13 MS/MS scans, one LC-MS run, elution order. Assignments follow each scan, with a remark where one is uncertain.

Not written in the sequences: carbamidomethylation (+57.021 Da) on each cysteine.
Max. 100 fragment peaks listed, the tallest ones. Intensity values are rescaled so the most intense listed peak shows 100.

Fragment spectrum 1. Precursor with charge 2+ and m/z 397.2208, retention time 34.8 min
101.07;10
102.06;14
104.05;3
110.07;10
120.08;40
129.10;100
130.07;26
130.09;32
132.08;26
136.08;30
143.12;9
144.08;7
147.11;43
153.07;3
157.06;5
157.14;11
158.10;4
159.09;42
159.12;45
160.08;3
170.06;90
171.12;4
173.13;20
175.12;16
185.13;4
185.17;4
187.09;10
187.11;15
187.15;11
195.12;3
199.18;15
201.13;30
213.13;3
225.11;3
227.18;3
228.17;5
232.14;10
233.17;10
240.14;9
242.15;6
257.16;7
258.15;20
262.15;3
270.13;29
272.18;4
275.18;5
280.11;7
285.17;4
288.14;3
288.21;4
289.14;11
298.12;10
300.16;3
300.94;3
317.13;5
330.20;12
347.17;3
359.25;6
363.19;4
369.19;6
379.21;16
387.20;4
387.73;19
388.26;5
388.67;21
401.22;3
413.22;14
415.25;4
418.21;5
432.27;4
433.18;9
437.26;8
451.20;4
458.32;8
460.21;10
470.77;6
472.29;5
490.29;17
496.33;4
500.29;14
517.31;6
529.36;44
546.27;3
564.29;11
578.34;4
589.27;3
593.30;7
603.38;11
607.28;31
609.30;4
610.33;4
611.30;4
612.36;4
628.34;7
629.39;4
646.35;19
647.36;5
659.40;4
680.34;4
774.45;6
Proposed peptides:
1. LSDVFGR - 85%
Monoisotopic mass: 792.4130 Da
Ions assigned:
120.08,imm F
158.10,y1-17
173.13,a2
175.12,y1
201.13,b2
232.14,y2
379.21,y3

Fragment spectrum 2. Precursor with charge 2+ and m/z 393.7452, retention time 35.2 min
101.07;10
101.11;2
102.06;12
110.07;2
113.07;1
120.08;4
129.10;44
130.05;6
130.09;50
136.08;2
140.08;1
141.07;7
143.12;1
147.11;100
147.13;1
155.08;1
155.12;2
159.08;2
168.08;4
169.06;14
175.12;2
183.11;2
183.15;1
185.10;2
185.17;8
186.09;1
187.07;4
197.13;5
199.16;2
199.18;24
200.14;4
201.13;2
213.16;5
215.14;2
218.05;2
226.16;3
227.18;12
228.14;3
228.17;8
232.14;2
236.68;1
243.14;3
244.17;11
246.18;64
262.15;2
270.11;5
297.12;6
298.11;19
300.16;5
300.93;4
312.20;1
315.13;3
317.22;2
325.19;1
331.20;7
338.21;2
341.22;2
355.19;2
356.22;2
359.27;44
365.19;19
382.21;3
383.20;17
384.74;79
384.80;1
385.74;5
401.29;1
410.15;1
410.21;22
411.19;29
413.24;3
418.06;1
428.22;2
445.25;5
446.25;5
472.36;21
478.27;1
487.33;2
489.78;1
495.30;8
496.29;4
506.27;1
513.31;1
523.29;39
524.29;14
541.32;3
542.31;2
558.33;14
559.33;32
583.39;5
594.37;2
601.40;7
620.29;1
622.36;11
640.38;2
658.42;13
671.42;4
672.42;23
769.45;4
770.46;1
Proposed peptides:
1. QGELLVK - 99%
Monoisotopic mass: 785.4647 Da
Ions assigned:
101.07,a1
101.11,imm K
102.06,imm E
129.10,y1-18
130.09,y1-17
147.11,y1
159.08,int(GE-28)
168.08,b2-18
169.06,b2-17
185.17,int(LV-28)
186.09,b2
187.07,int(GE)
199.18,int(LL-28)
213.16,int(LV)
215.14,int(EL-28)
227.18,int(LL)
228.17,y2-18
236.68,y4^2+
243.14,int(EL)
246.18,y2
297.12,b3-18
298.11,b3-17
300.16,int(GEL)
315.13,b3
338.21,int(ELL-18)
356.22,int(ELL)
359.27,y3
384.74,prec-18^2+
410.21,b4-18
411.19,b4-17
413.24,int(GELL)
428.22,b4
472.36,y4
523.29,b5-18
583.39,y5-18
601.40,y5
622.36,b6-18
658.42,y6

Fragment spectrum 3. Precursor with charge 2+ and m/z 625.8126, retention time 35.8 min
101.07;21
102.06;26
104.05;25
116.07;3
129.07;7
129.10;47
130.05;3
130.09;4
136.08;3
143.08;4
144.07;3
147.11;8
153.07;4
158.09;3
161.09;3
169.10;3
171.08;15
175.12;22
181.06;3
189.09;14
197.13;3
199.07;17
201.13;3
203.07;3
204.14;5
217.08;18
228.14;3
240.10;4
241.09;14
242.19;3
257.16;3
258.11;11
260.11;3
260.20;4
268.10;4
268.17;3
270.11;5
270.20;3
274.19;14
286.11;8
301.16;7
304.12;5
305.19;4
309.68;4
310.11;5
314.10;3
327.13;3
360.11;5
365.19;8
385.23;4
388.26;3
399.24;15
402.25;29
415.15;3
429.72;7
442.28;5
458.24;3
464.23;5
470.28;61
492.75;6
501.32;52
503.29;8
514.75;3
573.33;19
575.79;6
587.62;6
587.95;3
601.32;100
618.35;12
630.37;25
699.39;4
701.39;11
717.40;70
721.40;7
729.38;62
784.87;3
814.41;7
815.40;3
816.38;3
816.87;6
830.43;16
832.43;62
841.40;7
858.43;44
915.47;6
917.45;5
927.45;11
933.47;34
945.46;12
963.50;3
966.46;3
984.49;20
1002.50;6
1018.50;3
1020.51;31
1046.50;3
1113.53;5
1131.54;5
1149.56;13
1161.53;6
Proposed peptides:
1. DTANQFADQLK - 90%
Monoisotopic mass: 1249.5939 Da
Ions assigned:
101.07,imm Q
129.10,y1-18
130.09,y1-17
147.11,y1
189.09,a2
199.07,b2-18
217.08,b2
242.19,y2-18
260.20,y2
270.11,b3-18
388.26,y3
503.29,y4
721.40,y6
832.43,y7-17
963.50,y8
Probably mixed in: RLEAMQESTDSEVQVR [z=3] - y1 175.12, b2 270.20, y2 274.19, b3 399.24, y3 402.25, b4 470.28, y4 501.32, b5 601.32, y5 630.37, y6 717.40, b6 729.38, b7 858.43, y8 933.47, b8 945.46, y9 1020.51, b9 1046.50, y10 1149.56, b10 1161.53

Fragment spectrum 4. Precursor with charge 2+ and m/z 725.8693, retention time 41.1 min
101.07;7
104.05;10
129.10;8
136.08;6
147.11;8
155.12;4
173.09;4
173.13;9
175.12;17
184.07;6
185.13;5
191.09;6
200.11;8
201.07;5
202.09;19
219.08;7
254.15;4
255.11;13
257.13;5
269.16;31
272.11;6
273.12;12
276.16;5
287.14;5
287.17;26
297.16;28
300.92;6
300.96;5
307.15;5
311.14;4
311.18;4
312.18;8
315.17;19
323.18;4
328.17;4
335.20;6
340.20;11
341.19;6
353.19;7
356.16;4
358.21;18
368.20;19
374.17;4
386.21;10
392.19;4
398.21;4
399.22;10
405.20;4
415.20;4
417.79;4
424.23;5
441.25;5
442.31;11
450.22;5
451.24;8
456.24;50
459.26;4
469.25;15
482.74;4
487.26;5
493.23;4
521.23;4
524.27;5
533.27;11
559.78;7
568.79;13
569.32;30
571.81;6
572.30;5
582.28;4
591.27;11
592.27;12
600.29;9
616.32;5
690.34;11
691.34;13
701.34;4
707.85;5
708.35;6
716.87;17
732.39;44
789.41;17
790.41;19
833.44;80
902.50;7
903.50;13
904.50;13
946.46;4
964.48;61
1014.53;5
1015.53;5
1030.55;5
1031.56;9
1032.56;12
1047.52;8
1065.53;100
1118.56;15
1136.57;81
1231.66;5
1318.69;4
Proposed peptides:
1. GGSIATMTYIGSHR - 99%
Monoisotopic mass: 1449.7034 Da
Protein's organism: Carnobacterium divergens
Ions assigned:
104.05,imm M
136.08,imm Y
173.09,int(AT)
175.12,y1
184.07,b3-18
185.13,int(IA)
202.09,b3
287.17,a4
297.16,b4-18
312.18,y2
315.17,b4
358.21,a5
368.20,b5-18
386.21,b5
399.22,y3
456.24,y4
459.26,a6
469.25,b6-18
482.74,y8^2+
487.26,b6
533.27,y9^2+
559.78,y10-18^2+
568.79,y10^2+
569.32,y5
600.29,b7-18
616.32,y11-18^2+
701.34,b8-18
716.87,prec-18^2+
732.39,y6
833.44,y7
964.48,y8
1047.52,y9-18
1065.53,y9
1118.56,y10-18
1136.57,y10
Probably mixed in: MSAQQIVVADEEK [z=2] - y1 147.11, b2 219.08, y2 276.16, y5 591.27, y6 690.34, y7 789.41, y8 902.50, y9 1030.55

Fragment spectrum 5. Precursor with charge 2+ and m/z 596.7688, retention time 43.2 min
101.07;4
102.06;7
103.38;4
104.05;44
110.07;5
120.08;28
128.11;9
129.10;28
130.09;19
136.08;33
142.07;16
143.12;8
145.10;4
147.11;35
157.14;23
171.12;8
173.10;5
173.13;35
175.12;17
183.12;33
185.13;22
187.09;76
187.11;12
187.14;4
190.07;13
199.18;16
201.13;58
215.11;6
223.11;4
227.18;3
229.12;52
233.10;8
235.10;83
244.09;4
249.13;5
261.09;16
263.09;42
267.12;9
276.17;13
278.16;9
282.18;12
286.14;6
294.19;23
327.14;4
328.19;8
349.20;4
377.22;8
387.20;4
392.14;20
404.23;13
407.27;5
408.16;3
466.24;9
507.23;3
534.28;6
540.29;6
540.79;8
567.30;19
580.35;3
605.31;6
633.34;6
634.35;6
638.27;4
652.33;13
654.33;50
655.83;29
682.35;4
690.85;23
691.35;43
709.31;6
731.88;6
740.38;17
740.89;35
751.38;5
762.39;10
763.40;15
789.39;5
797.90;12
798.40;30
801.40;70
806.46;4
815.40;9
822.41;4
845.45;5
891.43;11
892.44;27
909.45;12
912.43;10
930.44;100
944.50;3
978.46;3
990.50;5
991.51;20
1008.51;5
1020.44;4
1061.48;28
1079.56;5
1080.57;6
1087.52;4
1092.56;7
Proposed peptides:
1. MMEFSYQTR - 99%
Monoisotopic mass: 1191.5053 Da
Protein's organism: Carnobacterium divergens
Ions assigned:
101.07,imm Q
102.06,imm E
104.05,imm M
120.08,imm F
136.08,imm Y
175.12,y1
235.10,a2
263.09,b2
276.17,y2
387.20,y3-17
392.14,b3
404.23,y3
408.16,int(MEF)
567.30,y4
654.33,y5
801.40,y6
912.43,y7-18
930.44,y7
1061.48,y8
Probably mixed in: VTVEEVNAAMK [z=2] - y1 147.11, b2 201.13, y2 278.16, y3 349.20, y5 534.28, y6 633.34, y7 762.39, y8 891.43, y9 990.50

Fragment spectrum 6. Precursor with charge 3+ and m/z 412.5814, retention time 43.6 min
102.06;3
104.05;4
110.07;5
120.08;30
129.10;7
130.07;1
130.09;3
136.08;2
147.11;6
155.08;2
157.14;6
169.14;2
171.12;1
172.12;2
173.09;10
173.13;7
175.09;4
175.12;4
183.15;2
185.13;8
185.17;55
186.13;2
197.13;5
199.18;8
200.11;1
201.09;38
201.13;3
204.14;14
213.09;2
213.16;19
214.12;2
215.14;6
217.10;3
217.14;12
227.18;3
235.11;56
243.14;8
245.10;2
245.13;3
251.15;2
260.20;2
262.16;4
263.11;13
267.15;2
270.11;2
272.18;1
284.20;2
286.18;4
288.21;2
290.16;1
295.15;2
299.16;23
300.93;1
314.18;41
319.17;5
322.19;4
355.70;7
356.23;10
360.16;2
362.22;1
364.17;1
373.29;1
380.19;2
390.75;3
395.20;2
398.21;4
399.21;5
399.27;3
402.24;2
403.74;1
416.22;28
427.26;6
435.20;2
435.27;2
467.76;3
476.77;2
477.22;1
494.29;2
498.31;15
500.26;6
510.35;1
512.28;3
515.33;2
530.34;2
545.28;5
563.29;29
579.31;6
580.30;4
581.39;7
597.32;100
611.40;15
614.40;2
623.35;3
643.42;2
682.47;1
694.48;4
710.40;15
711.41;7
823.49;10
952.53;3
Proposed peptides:
1. VLAELLPTHSR - 99%
Monoisotopic mass: 1234.7034 Da
Ions assigned:
102.06,imm E
110.07,imm H
175.12,y1
185.17,a2
200.11,y3^2+
213.16,b2
262.16,y2
284.20,b3
290.16,y5-18^2+
299.16,y5^2+
314.18,int(LAE)
355.70,y6^2+
399.21,y3
403.74,y7-17^2+
427.26,int(LAEL)
467.76,y8-18^2+
476.77,y8^2+
500.26,y4
512.28,y9^2+
579.31,y5-18
580.30,y5-17
597.32,y5
823.49,y7
952.53,y8

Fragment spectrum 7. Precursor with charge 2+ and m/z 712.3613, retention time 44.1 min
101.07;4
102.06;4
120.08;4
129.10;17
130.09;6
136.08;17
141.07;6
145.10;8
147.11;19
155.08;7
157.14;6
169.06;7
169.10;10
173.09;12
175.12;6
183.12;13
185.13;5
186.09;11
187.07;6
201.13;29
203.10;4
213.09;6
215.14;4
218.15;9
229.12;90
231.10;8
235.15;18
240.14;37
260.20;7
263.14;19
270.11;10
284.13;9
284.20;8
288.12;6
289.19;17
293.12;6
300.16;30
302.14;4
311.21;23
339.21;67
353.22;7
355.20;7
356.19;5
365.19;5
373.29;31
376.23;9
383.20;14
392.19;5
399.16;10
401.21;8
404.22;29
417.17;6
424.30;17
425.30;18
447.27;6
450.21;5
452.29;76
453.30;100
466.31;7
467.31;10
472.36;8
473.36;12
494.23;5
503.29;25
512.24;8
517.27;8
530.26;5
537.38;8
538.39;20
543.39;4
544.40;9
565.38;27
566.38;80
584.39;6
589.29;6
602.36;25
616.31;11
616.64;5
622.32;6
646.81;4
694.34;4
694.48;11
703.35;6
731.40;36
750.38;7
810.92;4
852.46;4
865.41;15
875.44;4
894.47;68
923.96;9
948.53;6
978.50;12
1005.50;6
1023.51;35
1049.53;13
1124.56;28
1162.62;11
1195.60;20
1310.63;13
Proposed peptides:
1. LDATEYEVVDAAK - 99%
Monoisotopic mass: 1422.6878 Da
Ions assigned:
102.06,imm E
129.10,y1-18
130.09,y1-17
136.08,imm Y
147.11,y1
201.13,a2
218.15,y2
229.12,b2
270.11,int(DAT-18)
284.13,int(ATE-18)
288.12,int(DAT)
289.19,y3
300.16,b3
302.14,int(ATE)
383.20,b4-18
392.19,int(YEV)
401.21,b4
404.22,y4
417.17,int(DATE)
503.29,y5
512.24,b5-18
530.26,b5
589.29,y11-18^2+
602.36,y6
646.81,y12-18^2+
703.35,prec-18^2+
731.40,y7
894.47,y8
1005.50,y9-18
1023.51,y9
1124.56,y10
1195.60,y11
1310.63,y12
Probably mixed in: YVLAIDQGTTSTR [z=2] - y1 175.12, b2 263.14, b3 376.23, b4 447.27, y6 622.32, y8 865.41, y9 978.50, y10 1049.53, y11 1162.62

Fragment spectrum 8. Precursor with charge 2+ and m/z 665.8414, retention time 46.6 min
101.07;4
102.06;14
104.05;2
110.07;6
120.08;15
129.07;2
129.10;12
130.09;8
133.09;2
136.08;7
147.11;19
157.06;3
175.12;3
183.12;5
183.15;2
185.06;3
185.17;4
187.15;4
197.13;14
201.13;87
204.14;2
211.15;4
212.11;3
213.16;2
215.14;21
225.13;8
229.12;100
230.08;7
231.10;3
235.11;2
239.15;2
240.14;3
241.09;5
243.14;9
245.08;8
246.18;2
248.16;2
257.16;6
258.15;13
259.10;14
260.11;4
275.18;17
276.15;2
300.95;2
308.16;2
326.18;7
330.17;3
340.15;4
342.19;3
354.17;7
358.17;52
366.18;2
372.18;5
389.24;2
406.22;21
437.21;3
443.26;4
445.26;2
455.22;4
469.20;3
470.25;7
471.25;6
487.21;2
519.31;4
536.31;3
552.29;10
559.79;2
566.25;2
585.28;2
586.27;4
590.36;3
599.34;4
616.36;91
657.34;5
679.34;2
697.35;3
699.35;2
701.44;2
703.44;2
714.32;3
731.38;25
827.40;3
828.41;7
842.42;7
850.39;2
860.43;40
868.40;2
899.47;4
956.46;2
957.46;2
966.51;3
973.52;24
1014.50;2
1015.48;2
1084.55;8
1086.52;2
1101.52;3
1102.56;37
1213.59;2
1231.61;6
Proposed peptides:
1. VEEIEDPLMQK - 99%
Monoisotopic mass: 1329.6486 Da
Ions assigned:
101.07,imm Q
102.06,imm E
104.05,imm M
129.10,y1-18
130.09,y1-17
147.11,y1
183.15,int(PL-28)
201.13,a2
211.15,int(PL)
215.14,int(EI-28)
225.13,int(EI-18)
229.12,b2
231.10,int(EE-28)
241.09,int(EE-18)
243.14,int(EI)
245.08,int(ED)
257.16,y2-18
258.15,y2-17
259.10,int(EE)
260.11,int(MQ)
275.18,y2
326.18,int(DPL)
330.17,a3
340.15,b3-18
342.19,int(PLM)
354.17,int(EEI-18)
358.17,b3
372.18,int(EEI)
406.22,y3
443.26,a4
455.22,int(IEDP)
470.25,int(PLMQ)
471.25,b4
487.21,int(EIED)
519.31,y4
616.36,y5
731.38,y6
842.42,y7-18
860.43,y7
973.52,y8
1084.55,y9-18
1102.56,y9
1213.59,y10-18
1231.61,y10

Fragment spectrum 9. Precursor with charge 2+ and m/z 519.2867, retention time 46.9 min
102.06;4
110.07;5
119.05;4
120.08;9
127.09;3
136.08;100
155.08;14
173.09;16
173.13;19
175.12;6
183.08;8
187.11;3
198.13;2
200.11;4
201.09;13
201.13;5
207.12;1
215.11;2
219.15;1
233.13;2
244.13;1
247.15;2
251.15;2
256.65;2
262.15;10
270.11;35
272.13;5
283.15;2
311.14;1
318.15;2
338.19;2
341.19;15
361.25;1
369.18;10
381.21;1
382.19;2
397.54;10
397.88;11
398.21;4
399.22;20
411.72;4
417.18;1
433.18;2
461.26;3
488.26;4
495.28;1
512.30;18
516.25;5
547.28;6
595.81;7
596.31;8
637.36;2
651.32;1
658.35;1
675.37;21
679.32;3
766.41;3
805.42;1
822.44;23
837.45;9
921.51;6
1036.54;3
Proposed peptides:
1. SIAEFETLK - 45%
2. SLAEFETLK - 45%
Ions assigned (best match):
102.06,imm E
120.08,imm F
173.13,a2
201.13,b2
361.25,y3
637.36,y5
766.41,y6
837.45,y7

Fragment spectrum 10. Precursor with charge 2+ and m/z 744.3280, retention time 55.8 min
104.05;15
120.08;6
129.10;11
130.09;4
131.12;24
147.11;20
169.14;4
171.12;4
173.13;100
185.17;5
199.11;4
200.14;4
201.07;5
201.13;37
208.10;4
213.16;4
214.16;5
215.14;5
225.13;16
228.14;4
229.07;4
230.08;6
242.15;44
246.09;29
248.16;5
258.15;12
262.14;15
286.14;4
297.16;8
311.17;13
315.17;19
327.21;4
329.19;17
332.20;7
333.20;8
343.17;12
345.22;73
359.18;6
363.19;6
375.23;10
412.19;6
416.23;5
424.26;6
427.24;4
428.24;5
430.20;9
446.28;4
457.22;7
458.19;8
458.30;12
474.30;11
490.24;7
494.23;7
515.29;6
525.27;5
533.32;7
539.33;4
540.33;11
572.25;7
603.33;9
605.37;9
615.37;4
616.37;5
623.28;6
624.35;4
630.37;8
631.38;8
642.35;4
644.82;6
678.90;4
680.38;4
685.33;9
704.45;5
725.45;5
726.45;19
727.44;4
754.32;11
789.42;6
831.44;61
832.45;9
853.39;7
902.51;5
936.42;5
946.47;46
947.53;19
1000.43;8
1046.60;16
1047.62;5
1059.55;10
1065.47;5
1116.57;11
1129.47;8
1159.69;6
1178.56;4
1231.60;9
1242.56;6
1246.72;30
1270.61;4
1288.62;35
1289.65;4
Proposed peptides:
1. MNLEM(ox)VMEMTDK - 90%
Monoisotopic mass: 1486.6176 Da
Protein's organism: Carnobacterium divergens
Ions assigned:
104.05,imm M
129.10,y1-18
130.09,y1-17
147.11,y1
229.07,b2-17
246.09,b2
262.14,y2
359.18,b3
363.19,y3
494.23,y4
623.28,y5
754.32,y6
853.39,y7
1000.43,y8
1065.47,y9-64
1129.47,y9
1178.56,y10-64
1242.56,y10

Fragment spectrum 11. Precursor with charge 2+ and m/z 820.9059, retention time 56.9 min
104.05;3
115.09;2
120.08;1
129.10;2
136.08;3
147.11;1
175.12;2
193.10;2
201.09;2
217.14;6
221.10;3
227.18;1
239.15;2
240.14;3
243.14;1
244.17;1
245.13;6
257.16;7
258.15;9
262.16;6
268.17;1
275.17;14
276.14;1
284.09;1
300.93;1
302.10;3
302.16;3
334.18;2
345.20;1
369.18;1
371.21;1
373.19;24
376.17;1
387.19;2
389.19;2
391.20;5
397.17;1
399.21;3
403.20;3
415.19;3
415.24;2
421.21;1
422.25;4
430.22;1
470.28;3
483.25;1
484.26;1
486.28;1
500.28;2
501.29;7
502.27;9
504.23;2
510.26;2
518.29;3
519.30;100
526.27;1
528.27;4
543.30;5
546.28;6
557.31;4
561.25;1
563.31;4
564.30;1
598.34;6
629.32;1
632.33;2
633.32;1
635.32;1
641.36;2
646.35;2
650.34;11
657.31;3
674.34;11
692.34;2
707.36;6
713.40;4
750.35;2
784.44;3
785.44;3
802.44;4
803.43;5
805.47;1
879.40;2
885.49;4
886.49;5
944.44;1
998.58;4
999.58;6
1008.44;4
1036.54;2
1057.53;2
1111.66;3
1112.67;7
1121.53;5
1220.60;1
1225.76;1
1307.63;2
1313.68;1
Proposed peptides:
1. GYISVLEEDAEM(ox)IR - 90%
Monoisotopic mass: 1639.7763 Da
Protein's organism: Carnobacterium divergens
Ions assigned:
104.05,imm M
136.08,imm Y
175.12,y1
193.10,a2
221.10,b2
334.18,b3
403.20,b4-18
421.21,b4
502.27,b5-18
546.28,y4-18
635.32,y5
750.35,y6
879.40,y7
944.44,y8-64
1008.44,y8
1057.53,y9-64
1121.53,y9
1220.60,y10
1307.63,y11

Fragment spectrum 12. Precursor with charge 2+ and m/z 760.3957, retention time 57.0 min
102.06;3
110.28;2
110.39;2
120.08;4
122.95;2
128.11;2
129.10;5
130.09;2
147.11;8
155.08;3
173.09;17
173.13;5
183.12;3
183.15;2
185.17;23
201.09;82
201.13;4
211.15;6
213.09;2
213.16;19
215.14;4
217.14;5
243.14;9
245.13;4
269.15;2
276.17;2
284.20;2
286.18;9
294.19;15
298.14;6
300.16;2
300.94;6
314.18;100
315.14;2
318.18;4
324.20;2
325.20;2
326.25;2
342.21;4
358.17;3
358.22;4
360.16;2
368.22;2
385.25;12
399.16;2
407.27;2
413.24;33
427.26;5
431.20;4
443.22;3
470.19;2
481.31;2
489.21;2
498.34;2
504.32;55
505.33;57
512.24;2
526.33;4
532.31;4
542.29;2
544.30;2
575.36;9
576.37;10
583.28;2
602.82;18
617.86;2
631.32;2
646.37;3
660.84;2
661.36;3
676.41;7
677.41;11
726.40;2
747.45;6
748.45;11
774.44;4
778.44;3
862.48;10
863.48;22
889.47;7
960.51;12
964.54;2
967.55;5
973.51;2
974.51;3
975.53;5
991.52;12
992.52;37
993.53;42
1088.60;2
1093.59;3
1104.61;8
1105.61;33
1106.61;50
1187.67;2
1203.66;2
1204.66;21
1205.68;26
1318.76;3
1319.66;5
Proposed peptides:
1. VTDPFADLETLGNK - 90%
Monoisotopic mass: 1518.7566 Da
Ions assigned:
102.06,imm E
120.08,imm F
129.10,y1-18
130.09,y1-17
147.11,y1
173.13,a2
183.12,b2-18
201.13,b2
298.14,b3-18
318.18,y3
532.31,y5
602.82,y11^2+
631.32,b6
661.36,y6
774.44,y7
889.47,y8
960.51,y9
1319.66,y12
Probably mixed in: AEIVIEDATAPLFK [z=2] - b2 201.09, y2 294.19, b3 314.18, y3 407.27, b4 413.24, y4 504.32, y5 575.36, y6 676.41, y7 747.45, y8 862.48, y9 991.52, y10 1104.61

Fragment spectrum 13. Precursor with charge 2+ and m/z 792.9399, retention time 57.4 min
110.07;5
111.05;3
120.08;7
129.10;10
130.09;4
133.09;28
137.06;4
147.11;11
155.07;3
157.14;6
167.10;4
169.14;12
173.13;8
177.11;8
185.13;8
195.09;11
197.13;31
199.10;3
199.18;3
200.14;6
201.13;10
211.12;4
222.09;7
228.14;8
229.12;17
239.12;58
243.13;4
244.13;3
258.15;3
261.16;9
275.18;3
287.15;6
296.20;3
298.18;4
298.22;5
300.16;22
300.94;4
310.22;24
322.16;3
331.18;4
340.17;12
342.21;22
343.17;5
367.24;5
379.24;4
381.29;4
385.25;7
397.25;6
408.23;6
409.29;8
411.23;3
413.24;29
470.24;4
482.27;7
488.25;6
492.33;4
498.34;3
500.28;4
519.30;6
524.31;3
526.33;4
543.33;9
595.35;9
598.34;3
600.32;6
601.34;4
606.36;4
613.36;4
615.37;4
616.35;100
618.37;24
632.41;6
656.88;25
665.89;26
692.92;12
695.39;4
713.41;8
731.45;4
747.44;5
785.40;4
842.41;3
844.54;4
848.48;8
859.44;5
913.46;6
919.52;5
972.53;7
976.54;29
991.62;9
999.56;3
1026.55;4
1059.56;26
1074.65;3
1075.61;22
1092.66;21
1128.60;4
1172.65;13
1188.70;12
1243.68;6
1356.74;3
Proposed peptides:
1. IDLALSLQDPPFQK - 90%
Monoisotopic mass: 1583.8559 Da
Protein's organism: Carnobacterium divergens
Ions assigned:
120.08,imm F
129.10,y1-18
130.09,y1-17
147.11,y1
201.13,a2
229.12,b2
258.15,y2-17
275.18,y2
298.22,int(LAL)
300.16,int(DLA)
342.21,b3
385.25,a4
413.24,b4
498.34,a5
519.30,y4
526.33,b5
595.35,b6-18
613.36,b6
616.35,y5
842.41,y7-17
859.44,y7
972.53,y8
1059.56,y9
1172.65,y10
1243.68,y11

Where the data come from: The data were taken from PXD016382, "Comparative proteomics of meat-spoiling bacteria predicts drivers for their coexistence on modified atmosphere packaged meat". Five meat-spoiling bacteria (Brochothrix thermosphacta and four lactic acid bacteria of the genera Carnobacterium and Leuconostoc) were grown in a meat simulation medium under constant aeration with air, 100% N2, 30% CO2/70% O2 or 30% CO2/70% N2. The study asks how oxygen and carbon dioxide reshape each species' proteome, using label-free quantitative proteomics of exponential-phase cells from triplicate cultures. Enzymatic digestion was performed using trypsin. Which instrument and fragmentation? Q Exactive HF-X and HCD.